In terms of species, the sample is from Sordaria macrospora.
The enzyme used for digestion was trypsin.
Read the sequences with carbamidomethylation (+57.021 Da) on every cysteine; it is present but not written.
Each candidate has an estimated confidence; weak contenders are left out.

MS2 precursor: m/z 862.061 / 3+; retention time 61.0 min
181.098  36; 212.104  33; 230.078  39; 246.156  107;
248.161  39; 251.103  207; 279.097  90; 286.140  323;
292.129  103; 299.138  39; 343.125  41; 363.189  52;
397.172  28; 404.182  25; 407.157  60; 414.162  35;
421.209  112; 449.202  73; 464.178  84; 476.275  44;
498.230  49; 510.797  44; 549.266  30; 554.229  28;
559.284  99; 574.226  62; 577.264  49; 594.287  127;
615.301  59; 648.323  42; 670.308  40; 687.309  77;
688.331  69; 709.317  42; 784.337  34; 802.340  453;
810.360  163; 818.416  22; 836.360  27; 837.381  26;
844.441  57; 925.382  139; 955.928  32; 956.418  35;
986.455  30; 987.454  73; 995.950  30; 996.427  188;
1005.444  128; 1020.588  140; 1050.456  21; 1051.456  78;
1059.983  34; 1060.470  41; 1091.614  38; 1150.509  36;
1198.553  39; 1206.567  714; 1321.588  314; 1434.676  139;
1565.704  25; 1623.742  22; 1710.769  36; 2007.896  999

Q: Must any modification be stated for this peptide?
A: No, none.

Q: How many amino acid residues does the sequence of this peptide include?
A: A total of 24 residues.

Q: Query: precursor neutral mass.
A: Mass (neutral) 2583.161 Da, computed as (m/z − 1.00728) × 3.

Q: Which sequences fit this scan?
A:
  GIDYQPGGSSGMIDPLADTDMCKR, probability 90%

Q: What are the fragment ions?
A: y(4) (594.287); y(5) +D (709.317); y(6) +T (810.360); y(7) +D (925.382); y(8) +A (996.427); y(10) +PL (1206.567); y(11) +D (1321.588); y(12) +I (1434.676); y(13) +M (1565.704); y(18)++ (955.928); y(19) +P (2007.896); b(3) +GID (286.140); b(4) +Y (449.202); b(5) +Q (577.264); y(6)-NH3++ (397.172); y(19)-NH3++ (995.950); y(20)-NH3++ (1059.983); a(4) (421.209); a(5) (549.266); internal PGG (212.104); internal DY-CO (251.103); internal DY (279.097); internal YQ (292.129); internal PGGS (299.138); internal DYQ (407.157)

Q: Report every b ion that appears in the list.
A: b3, b4 and b5.